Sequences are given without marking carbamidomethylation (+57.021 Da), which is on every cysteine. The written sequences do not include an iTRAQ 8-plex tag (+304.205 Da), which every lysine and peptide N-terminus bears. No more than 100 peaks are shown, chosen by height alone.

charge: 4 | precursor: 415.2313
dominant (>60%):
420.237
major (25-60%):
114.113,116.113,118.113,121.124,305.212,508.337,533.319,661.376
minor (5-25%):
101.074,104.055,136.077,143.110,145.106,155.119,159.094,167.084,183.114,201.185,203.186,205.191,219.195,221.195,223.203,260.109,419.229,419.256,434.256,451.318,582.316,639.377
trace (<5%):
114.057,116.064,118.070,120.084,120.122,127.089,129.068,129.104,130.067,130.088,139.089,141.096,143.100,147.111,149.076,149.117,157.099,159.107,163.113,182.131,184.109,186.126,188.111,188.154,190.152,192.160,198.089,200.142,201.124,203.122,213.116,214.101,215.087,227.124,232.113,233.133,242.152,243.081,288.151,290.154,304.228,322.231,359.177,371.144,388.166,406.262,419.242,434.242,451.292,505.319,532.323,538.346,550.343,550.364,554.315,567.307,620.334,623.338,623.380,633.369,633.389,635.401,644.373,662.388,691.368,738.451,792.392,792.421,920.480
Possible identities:
#1 DIQMQVMGK [99%]
Modified residues: only the fixed ones
Formula: C57[13C]14H124N18[15N]2O20S2
Calculated monoisotopic mass: 1656.9153 Da
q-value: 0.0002
From protein: Adenylyl cyclase-associated protein (CAP2, A0ABI7YY55)
Protein positions: 515-523
Taxon: Felis catus
Precursor neutral mass: 1656.896 Da
Order taken from the database: none
Annotation: 451.32 y1, 508.34 y2, 639.38 y3, 738.45 y4, 420.24 b1, 533.32 b2, 661.38 b3, 792.42 b4, 920.48 b5, 505.32 a2, 633.39 a3, 388.17 QMQ internal, 104.06 M immonium, 305.21 tag ion, 114.11 reporter ion, 116.11 reporter ion, 118.11 reporter ion, 120.12 reporter ion

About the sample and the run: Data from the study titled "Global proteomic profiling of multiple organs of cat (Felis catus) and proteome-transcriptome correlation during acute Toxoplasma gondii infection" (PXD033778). This sample is of Felis catus origin. The sample: time: 7 days post-infection. The proteins underwent trypsin digestion. MS instrument: TripleTOF 5600.